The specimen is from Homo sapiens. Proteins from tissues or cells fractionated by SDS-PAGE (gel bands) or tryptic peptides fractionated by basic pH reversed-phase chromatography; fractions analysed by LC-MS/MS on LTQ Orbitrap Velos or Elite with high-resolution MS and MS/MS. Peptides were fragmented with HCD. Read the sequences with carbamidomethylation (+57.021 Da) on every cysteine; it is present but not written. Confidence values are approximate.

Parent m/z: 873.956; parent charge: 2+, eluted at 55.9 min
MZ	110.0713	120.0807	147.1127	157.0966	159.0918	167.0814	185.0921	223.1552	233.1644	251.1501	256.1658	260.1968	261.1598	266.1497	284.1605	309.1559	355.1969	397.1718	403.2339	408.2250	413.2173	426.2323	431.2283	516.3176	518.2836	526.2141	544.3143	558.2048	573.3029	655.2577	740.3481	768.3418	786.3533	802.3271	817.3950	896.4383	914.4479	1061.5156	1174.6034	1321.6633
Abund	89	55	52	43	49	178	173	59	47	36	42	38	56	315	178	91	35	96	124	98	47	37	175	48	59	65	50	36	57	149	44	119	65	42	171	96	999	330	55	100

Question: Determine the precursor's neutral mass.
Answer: By the relation M = (m/z − 1.00728) × 2, M is 1745.897 Da.

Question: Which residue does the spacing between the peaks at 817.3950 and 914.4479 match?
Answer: They sit 97.0529 apart, and that matches proline (P) (residue mass 97.0528).

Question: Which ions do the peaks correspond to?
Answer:
mz,ion
147.1127,y1
260.1968,y2
518.2836,y4
817.3950,y7
914.4479,y8
1061.5156,y9
1174.6034,y10
1321.6633,y11
426.2323,b5
573.3029,b6
896.4383,y8-H2O
309.1559,b4-H2O
408.2250,b5-H2O
157.0966,internal-PS-CO
167.0814,internal-PS-H2O
185.0921,internal-PS
233.1644,internal-FI-CO
261.1598,internal-FI
266.1497,internal-PSV-H2O
284.1605,internal-PSV
355.1969,internal-APSV
397.1718,internal-PPSD
431.2283,internal-PSVF
526.2141,internal-PPSDE
544.3143,internal-PSVFI
558.2048,internal-PSDEQ[Deamidated]
655.2577,internal-PPSDEQ[Deamidated]
120.0807,imm F

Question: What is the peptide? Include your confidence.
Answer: AAPSVFIFPPSDEQ[Deamidated]LK
Estimated confidence: very strong

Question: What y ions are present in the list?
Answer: y1, y2, y4, y7, y8, y9, y10 and y11.

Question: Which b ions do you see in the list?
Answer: b5 and b6.

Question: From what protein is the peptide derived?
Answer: Immunoglobulin kappa constant (IGKC, P01834), residues 4 to 19 (not unique: other genes encoding it, 1).